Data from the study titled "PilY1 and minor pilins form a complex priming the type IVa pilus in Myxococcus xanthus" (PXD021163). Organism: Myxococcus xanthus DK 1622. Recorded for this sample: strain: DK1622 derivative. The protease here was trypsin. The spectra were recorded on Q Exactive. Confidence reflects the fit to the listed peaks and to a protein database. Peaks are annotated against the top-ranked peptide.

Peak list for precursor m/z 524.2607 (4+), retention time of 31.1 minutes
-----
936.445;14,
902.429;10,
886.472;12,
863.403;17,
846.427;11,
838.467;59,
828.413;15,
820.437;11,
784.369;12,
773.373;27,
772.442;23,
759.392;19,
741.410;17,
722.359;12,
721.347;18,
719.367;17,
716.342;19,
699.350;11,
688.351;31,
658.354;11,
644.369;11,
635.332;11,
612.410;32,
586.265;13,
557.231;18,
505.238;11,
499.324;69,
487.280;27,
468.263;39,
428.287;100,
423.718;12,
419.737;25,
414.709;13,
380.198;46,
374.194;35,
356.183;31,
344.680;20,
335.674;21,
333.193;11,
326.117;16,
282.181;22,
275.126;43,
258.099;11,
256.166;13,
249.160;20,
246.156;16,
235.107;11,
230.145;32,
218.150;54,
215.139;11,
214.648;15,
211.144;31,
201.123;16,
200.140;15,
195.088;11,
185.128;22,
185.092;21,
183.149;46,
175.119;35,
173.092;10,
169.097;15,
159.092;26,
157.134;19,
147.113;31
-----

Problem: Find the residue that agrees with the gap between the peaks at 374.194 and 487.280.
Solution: Difference 113.086, in line with leucine or isoleucine (L/I) (residue mass 113.084).

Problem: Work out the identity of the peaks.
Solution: y1 (147.113) | y2 (218.150) | y4 (428.287) | y4++ (214.648) | y5 (499.324) | y6 (612.410) | y7 (772.442) | b2 (275.126) | b3 (374.194) | b4 (487.280) | b6 (688.351) | b6++ (344.680) | b7 (759.392) | b7++ (380.198) | b8 (846.427) | b8++ (423.718) | y2-H2O (200.140) | y2-NH3 (201.123) | b3-H2O (356.183) | b6-H2O++ (335.674) | b8-H2O (828.413) | b8-H2O++ (414.709) | LA-CO internal (157.134) | AP internal (169.097) | PI-CO internal (183.149) | LA internal (185.128) | PI internal (211.144) | LAP internal (282.181)

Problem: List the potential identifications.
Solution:
#1 HHVISNASC(cam)TTNC(cam)LAPIAK	99%

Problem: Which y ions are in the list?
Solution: y1, y2, y4, y5, y6 and y7.

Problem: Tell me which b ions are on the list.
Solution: b2, b3, b4, b6, b7 and b8.

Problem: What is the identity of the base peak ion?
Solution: The signal at m/z 428.287 is annotated y4: the last 4 residues (PIAK), charge 1+.